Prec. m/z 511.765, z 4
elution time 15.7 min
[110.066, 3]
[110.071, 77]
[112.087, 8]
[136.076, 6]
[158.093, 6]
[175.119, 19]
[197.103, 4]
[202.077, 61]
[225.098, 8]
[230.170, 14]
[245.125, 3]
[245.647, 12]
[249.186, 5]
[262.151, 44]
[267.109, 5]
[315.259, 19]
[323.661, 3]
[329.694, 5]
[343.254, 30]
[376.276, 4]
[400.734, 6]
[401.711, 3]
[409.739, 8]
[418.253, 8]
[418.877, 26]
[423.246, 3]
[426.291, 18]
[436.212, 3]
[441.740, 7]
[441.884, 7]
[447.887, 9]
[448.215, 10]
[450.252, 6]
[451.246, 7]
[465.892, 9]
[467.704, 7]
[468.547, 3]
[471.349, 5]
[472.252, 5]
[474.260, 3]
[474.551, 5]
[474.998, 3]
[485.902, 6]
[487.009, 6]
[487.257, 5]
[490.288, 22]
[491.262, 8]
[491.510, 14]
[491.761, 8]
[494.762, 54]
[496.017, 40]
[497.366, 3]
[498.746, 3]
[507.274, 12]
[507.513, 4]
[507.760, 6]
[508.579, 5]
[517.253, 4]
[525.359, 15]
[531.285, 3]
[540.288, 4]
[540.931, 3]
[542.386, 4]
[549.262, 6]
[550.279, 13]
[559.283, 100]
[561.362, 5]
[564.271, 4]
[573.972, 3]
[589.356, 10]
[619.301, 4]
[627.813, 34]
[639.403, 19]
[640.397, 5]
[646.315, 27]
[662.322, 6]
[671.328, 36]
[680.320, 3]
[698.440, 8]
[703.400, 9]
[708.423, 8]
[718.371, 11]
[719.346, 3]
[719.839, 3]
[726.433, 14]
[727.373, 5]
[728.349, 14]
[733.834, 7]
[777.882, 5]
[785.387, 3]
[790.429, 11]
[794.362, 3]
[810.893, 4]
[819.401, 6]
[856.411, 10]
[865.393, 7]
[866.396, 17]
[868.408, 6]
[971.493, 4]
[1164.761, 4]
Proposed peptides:
1. [+229.1629]-IM[+15.9949]VNSHESVRPTGESR | confident
PTMs: a TMT 6/10/11-plex tag on the N-terminus and oxidation on M2; Bonds covered: 14 of 15
Annotated peaks:
110.071 → H immonium
112.087 → R-NH3 immonium
158.093 → y1-NH3
175.119 → y1
197.103 → SH-CO internal
225.098 → SH internal
230.170 → cleaved tag
245.125 → y2-NH3
262.151 → y2
267.109 → HE internal
315.259 → a1
323.661 → y6(2+)
343.254 → b1
401.711 → y7(2+)
418.877 → y11(3+)
426.291 → b2-CH4SO
447.887 → y12(3+)
448.215 → y4
451.246 → y8(2+)
472.252 → ESVR internal
485.902 → y13(3+)
490.288 → b2
494.762 → y9(2+)
507.513 → parent-NH3(4+)
507.760 → parent-NH3(4+)+i
525.359 → b3-CH4SO
549.262 → y5
550.279 → y10-H2O(2+)
559.283 → y10(2+)
561.362 → a3
589.356 → b3
619.301 → y11-NH3(2+)
627.813 → y11(2+)
639.403 → b4-CH4SO
646.315 → y6
662.322 → y12-H2O(2+)
671.328 → y12(2+)
703.400 → b4
719.346 → y13-H2O(2+)
719.839 → y13-NH3(2+)
726.433 → b5-CH4SO
728.349 → y13(2+)
777.882 → y14(2+)
785.387 → y7-NH3
790.429 → b5
971.493 → y9-NH3

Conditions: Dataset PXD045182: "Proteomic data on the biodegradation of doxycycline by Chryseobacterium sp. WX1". The sample was taken from Chryseobacterium sp. P567. Sample conditions: strain: WX1; material: cells; time: 24 h; medium: doxycycline degradation medium. Proteolysis was carried out with trypsin. Note that the data were acquired on Orbitrap Exploris 480 with HCD fragmentation.